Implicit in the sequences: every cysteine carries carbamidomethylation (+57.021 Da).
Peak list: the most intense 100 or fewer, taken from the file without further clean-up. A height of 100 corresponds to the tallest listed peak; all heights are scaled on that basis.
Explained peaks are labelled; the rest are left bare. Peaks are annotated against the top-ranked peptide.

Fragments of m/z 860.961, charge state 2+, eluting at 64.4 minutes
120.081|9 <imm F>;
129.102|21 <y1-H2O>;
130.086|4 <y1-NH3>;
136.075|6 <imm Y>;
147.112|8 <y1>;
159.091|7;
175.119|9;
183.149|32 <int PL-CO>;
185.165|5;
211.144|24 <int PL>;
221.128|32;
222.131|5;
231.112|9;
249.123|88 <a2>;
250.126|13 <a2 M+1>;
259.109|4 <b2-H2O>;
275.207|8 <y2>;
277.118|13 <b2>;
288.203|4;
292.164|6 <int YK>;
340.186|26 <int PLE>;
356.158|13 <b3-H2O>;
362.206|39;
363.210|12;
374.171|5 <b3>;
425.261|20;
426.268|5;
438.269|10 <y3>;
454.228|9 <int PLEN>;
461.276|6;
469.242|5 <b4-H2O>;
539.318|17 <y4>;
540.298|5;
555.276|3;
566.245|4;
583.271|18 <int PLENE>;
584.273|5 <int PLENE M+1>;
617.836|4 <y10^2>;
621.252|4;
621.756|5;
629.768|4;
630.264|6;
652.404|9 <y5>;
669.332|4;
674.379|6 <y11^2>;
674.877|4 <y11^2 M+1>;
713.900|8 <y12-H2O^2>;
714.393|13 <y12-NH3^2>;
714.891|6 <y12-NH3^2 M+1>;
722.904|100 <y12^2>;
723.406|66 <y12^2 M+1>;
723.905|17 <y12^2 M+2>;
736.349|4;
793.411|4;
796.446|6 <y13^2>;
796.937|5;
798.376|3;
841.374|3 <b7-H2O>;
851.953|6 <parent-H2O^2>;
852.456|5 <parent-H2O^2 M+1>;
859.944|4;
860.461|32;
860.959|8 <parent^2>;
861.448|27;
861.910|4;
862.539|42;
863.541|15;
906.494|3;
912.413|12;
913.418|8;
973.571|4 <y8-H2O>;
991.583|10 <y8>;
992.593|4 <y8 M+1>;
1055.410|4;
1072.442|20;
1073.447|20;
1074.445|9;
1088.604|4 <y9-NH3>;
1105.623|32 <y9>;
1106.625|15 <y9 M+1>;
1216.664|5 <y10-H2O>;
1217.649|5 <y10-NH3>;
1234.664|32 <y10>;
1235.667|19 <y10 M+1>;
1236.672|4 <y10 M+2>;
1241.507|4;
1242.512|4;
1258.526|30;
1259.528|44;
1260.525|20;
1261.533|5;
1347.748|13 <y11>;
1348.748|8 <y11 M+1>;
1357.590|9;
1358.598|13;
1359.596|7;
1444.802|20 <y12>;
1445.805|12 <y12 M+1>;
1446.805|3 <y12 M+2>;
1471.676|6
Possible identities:
- EFPLENEPILTYKK [99%]
Molecular formula: C81H125N17O24
Bond coverage: 11 of 13
Organism: Nasonia vitripennis
Order not shown by the fragments: E7-I9

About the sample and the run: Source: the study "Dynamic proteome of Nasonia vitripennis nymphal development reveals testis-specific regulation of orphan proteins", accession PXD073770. The sample derives from Nasonia vitripennis. The protease here was trypsin. These spectra were measured on Q Exactive HF.